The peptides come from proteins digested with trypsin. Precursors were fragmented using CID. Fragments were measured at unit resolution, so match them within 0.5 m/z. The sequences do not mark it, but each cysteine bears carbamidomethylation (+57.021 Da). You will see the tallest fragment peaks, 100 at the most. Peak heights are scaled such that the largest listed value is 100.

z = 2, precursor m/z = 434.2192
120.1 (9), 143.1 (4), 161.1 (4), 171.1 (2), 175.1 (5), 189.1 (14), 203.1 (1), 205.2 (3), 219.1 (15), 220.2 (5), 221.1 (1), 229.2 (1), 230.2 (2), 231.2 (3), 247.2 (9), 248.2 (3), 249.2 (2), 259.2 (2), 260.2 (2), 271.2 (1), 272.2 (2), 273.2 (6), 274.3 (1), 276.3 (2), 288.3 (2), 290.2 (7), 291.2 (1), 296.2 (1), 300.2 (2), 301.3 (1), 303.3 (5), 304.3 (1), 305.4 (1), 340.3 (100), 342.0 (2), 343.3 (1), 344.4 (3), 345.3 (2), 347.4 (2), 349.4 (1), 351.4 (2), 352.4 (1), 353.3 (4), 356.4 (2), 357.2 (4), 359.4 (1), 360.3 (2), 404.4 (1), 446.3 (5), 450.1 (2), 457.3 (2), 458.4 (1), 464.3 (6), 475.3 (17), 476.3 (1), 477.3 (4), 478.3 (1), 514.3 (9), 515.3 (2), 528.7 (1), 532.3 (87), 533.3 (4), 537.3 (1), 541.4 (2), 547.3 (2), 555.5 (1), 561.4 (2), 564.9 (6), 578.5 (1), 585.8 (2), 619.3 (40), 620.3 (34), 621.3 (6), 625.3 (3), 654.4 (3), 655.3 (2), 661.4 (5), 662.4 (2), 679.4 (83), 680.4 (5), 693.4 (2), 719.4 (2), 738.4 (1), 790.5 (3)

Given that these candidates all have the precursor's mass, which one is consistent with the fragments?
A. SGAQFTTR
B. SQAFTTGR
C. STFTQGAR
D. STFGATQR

It's D: STFGATQR.

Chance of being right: 0.99
Ion assignments:
y1+	175.1
y2+	303.3
y4+	475.3
y5+	532.3
y6+	679.4
y6++	340.3
b2+	189.1
b5+	464.3
y4-H2O+	457.3
y5-H2O+	514.3
y6-H2O+	661.4
b2-H2O+	171.1
b5-H2O+	446.3
a2+	161.1
immonium F	120.1
y4+ iso1	476.3
y5+ iso1	533.3
y6+ iso1	680.4